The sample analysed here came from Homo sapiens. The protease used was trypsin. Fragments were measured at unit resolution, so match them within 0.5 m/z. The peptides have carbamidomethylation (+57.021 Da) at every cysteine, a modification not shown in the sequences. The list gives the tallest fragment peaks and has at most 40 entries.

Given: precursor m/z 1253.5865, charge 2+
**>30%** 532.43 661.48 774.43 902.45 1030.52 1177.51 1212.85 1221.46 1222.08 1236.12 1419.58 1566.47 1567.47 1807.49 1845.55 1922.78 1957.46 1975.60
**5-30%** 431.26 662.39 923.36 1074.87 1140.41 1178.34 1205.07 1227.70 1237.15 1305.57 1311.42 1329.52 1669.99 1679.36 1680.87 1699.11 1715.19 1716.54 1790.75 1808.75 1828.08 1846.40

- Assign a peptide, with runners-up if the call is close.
  INNEIDQLM[+15.9949]NQM[+15.9949]QQIETQQR, probability 0.99

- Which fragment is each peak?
  y3: 431.26
y4: 532.43
y5: 661.48
y5 isotope: 662.39
y6: 774.43
y7: 902.45
b8-17: 923.36
y8: 1030.52
y18^2: 1140.41
y9: 1177.51
y9 isotope: 1178.34
y10: 1305.57
b11-18: 1311.42
b11: 1329.52
y11: 1419.58
y12: 1566.47
y12 isotope: 1567.47
y14-17: 1790.75
y14: 1807.49
b15: 1845.55
b15 isotope: 1846.40
y15: 1922.78